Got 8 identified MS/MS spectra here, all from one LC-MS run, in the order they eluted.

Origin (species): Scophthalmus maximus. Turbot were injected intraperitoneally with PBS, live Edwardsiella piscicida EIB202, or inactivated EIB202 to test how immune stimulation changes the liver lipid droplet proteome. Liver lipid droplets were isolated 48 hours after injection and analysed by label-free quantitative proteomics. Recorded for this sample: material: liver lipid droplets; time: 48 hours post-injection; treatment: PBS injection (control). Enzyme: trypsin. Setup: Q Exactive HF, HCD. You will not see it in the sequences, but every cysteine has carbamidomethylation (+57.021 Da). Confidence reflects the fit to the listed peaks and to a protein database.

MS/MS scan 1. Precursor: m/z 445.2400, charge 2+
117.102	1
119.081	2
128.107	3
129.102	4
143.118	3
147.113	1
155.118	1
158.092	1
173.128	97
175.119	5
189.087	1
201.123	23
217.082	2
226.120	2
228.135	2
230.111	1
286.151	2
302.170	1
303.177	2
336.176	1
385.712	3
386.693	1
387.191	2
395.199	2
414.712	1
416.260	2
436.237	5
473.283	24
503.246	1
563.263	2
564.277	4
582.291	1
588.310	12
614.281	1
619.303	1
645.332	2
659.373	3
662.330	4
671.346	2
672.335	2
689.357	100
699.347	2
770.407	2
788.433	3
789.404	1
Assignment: TVTDGLQR 99%
Identified fragments: y1 at 175.119 | y2 at 303.177 | y3 at 416.260 | y4 at 473.283 | y5 at 588.310 | y6 at 689.357 | y7 at 788.433 | b2 at 201.123 | b3 at 302.170 | y1-NH3 at 158.092 | y2-NH3 at 286.151 | y6-H2O at 671.346 | y6-NH3 at 672.335 | y6-H2O++ at 336.176 | y7-H2O at 770.407 | y7-H2O++ at 385.712 | a2 at 173.128 | precursor-H2O++ at 436.237 | internal TD-CO at 189.087 | internal TD at 217.082

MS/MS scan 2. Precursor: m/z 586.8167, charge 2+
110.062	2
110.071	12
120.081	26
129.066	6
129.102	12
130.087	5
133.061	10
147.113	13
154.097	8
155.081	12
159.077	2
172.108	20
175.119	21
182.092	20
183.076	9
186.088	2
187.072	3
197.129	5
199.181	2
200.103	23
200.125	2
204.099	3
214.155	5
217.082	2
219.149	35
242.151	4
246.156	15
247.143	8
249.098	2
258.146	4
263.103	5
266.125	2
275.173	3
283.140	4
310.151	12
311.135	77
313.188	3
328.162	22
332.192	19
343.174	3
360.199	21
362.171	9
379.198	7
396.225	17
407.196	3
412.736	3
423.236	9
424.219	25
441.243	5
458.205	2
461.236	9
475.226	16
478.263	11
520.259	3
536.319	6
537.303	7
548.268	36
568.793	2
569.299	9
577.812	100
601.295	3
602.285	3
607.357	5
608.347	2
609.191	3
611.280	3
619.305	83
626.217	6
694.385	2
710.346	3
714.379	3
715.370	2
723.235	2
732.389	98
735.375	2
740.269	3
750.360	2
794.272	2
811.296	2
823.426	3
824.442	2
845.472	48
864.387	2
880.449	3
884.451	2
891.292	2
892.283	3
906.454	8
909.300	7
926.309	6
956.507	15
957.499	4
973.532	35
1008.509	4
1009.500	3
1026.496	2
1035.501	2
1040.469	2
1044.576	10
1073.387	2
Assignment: QAQILASEGQK 99%
Identified fragments: y1 at 147.113 | y2 at 275.173 | y3 at 332.192 | y4 at 461.236 | y5 at 548.268 | y6 at 619.305 | y7 at 732.389 | y8 at 845.472 | y8++ at 423.236 | y9 at 973.532 | y10 at 1044.576 | b2 at 200.103 | b3 at 328.162 | b4 at 441.243 | y1-H2O at 129.102 | y1-NH3 at 130.087 | y2-NH3 at 258.146 | y5-NH3++ at 266.125 | y6-H2O at 601.295 | y7-H2O at 714.379 | y9-NH3 at 956.507 | y9-H2O++ at 478.263 | b2-H2O at 182.092 | b2-NH3 at 183.076 | b3-NH3 at 311.135 | b4-NH3 at 424.219 | b5-H2O at 536.319 | b5-NH3 at 537.303 | b6-H2O at 607.357 | b7-H2O at 694.385 | b8-H2O at 823.426 | b9-H2O at 880.449 | b10-H2O at 1008.509 | b10-NH3 at 1009.500 | a2 at 172.108 | precursor-H2O++ at 577.812 | internal AS at 159.077 | internal GQ at 186.088 | internal EG at 187.072 | internal QI-CO at 214.155 | internal SE at 217.082 | internal QI at 242.151 | internal AQI at 313.188

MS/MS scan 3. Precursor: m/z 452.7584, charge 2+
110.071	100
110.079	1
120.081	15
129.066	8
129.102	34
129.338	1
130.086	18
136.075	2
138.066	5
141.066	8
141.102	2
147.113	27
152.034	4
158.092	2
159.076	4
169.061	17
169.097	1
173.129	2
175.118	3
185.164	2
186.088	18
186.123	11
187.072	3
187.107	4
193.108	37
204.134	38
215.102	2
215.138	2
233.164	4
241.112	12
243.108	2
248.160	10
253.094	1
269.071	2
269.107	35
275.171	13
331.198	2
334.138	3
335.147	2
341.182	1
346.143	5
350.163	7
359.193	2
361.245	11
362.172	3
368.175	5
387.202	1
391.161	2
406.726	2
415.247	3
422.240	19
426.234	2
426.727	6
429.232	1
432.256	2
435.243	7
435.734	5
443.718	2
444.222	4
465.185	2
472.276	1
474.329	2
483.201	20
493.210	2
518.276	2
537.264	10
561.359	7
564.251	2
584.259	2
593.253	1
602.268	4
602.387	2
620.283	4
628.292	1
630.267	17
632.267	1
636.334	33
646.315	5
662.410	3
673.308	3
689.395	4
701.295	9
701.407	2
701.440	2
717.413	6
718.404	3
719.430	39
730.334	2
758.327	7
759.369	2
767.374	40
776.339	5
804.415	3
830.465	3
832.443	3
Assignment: GQGTSILTK 99%
Identified fragments: y1 at 147.113 | y2 at 248.160 | y3 at 361.245 | y4 at 474.329 | y5 at 561.359 | y6 at 662.410 | y7 at 719.430 | b2 at 186.088 | b3 at 243.108 | y1-H2O at 129.102 | y1-NH3 at 130.086 | y8-NH3 at 830.465 | y8-H2O++ at 415.247 | b2-NH3 at 169.061 | a2 at 158.092 | internal GTSI at 359.193
Probably co-isolated: HMVDFAGK (2+), giving y2 at 204.134 | b2 at 269.107 | y3 at 275.171 | b3 at 368.175 | y4 at 422.240 | b4 at 483.201 | y5 at 537.264 | b5 at 630.267 | y6 at 636.334 | b7 at 758.327 | y7 at 767.374

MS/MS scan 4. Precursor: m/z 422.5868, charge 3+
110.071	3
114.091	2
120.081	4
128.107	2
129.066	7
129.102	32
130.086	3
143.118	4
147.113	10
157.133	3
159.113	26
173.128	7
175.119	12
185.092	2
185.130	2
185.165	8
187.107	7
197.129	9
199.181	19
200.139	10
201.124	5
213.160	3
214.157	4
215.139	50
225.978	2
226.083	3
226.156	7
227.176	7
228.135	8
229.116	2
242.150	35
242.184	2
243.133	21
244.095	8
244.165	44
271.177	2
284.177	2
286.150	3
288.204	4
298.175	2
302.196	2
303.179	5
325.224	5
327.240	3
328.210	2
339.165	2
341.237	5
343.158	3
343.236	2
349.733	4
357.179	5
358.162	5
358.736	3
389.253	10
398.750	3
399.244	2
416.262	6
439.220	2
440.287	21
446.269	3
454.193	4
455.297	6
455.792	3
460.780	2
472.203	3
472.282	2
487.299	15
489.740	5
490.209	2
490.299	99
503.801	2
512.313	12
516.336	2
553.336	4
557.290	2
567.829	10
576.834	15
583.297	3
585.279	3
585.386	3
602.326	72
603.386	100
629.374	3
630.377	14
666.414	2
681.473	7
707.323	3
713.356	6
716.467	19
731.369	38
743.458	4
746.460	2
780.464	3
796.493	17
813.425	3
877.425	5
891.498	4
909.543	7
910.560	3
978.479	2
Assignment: IENLDLKPVPK 99%
Identified fragments: y1 at 147.113 | y2 at 244.165 | y3 at 343.236 | y4 at 440.287 | y6 at 681.473 | y6++ at 341.237 | y7 at 796.493 | y7++ at 398.750 | y8++ at 455.297 | y9++ at 512.313 | y10++ at 576.834 | b2 at 243.133 | b3 at 357.179 | y1-H2O at 129.102 | y1-NH3 at 130.086 | y2-H2O at 226.156 | y3-H2O at 325.224 | y9-NH3++ at 503.801 | y10-H2O++ at 567.829 | b3-H2O at 339.165 | a2 at 215.139 | internal ENLD at 472.203
Probably co-isolated: LEDALQR (2+), giving y1 at 175.119 | y2 at 303.179 | b3 at 358.162 | y3 at 416.262 | y4 at 487.299 | y5 at 602.326 | y6 at 731.369

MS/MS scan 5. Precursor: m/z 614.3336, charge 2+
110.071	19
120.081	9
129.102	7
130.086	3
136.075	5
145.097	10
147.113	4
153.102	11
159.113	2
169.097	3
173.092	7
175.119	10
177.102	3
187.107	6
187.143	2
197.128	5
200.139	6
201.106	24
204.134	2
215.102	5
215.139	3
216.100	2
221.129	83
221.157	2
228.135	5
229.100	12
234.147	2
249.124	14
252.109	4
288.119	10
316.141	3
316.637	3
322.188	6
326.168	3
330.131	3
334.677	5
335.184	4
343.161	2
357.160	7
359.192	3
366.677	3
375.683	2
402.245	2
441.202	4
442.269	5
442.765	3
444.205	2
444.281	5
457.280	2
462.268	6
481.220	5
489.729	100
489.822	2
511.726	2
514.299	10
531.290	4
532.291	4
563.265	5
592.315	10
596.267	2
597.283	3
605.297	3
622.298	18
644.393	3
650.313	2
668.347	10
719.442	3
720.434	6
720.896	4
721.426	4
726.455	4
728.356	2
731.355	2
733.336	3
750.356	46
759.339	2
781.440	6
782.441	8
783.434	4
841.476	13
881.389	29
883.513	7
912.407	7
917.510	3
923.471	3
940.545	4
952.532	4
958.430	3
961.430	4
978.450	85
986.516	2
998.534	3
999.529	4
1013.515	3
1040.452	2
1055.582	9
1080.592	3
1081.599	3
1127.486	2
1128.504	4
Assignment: TADVDIVGPNVK 90%
Identified fragments: y1 at 147.113 | y4 at 457.280 | y5 at 514.299 | y7 at 726.455 | y8 at 841.476 | y9 at 940.545 | y10 at 1055.582 | b2 at 173.092 | b3 at 288.119 | y1-H2O at 129.102 | y1-NH3 at 130.086 | y9-NH3++ at 462.268 | b6-H2O at 597.283 | a2 at 145.097

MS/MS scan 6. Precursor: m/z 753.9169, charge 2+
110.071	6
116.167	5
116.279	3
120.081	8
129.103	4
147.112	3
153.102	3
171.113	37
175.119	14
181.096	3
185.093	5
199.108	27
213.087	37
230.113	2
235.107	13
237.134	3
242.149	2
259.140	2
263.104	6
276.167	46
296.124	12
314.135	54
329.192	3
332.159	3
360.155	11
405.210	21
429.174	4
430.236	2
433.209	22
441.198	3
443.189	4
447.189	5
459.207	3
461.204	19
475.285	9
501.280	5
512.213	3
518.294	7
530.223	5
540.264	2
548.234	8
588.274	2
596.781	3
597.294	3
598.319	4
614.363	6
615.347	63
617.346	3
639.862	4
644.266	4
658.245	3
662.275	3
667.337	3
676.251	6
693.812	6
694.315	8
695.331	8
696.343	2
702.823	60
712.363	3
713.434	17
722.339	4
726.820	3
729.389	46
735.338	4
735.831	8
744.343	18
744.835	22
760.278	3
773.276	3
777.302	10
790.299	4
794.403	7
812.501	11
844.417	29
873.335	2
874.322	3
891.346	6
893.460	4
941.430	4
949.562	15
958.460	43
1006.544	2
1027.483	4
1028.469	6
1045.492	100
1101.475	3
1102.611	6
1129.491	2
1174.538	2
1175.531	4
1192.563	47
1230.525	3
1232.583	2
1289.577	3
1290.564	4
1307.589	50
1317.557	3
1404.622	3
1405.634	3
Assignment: LDETVHVVIATPGR 90%
Identified fragments: y1 at 175.119 | y3 at 329.192 | y4 at 430.236 | y5 at 501.280 | y6 at 614.363 | y7 at 713.434 | y8 at 812.501 | y9 at 949.562 | y9++ at 475.285 | y12++ at 639.862 | b4 at 459.207 | b6 at 695.331 | b7 at 794.403 | b8 at 893.460 | b9 at 1006.544 | b4-H2O at 441.198 | b5-H2O at 540.264 | a6 at 667.337 | imm H at 110.071
Probably co-isolated: TPDFSNDNPLETR (2+), giving b2 at 199.108 | y2 at 276.167 | b3 at 314.135 | y3 at 405.210 | b4 at 461.204 | y4 at 518.294 | b5 at 548.234 | y5 at 615.347 | b6 at 662.275 | y6 at 729.389 | b7 at 777.302 | y7 at 844.417 | b8 at 891.346 | y8 at 958.460 | y9 at 1045.492 | y10 at 1192.563 | b11 at 1230.525 | y11 at 1307.589

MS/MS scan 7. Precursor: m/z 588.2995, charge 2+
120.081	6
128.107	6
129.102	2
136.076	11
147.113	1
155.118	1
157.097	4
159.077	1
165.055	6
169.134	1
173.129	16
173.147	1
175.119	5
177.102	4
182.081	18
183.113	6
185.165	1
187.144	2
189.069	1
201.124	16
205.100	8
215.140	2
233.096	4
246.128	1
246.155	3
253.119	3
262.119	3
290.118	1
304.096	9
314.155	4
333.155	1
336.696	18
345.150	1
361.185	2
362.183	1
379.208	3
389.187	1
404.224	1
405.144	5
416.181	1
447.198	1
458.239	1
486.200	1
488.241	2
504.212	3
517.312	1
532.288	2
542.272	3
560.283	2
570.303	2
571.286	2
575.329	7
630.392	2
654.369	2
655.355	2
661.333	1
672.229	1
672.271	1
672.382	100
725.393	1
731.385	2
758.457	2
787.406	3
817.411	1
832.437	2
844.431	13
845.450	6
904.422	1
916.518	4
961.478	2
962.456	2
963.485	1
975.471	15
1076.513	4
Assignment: VTMGDPPVGFR 99%
Identified fragments: y1 at 175.119 | y3 at 379.208 | y5 at 575.329 | y6 at 672.382 | y6++ at 336.696 | y7 at 787.406 | y8 at 844.431 | y9 at 975.471 | y9++ at 488.241 | y10 at 1076.513 | b2 at 201.124 | b4 at 389.187 | b5 at 504.212 | y3-NH3 at 362.183 | y6-NH3 at 655.355 | b2-H2O at 183.113 | b3-H2O at 314.155 | b5-H2O at 486.200 | a2 at 173.129 | internal VG-CO at 129.102 | internal VG at 157.097 | internal MG at 189.069 | internal TM-CO at 205.100 | internal TM at 233.096 | internal TMG at 290.118 | internal MGD at 304.096 | internal TMGD at 405.144 | imm F at 120.081

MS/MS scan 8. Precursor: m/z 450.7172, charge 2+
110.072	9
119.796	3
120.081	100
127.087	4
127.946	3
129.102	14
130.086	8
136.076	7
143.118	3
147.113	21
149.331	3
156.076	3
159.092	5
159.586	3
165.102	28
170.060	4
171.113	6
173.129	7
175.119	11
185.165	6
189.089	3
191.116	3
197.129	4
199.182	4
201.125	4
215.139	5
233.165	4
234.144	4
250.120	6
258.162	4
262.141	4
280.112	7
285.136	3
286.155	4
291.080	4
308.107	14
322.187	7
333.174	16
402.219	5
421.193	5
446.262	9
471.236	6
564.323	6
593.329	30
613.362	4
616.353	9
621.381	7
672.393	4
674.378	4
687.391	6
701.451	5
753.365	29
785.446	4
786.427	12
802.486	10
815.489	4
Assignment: FCFLADK 99%
Identified fragments: y1 at 147.113 | y2 at 262.141 | y3 at 333.174 | y4 at 446.262 | y5 at 593.329 | y6 at 753.365 | b2 at 308.107 | y1-H2O at 129.102 | y1-NH3 at 130.086 | a2 at 280.112 | internal CFL at 421.193 | imm F at 120.081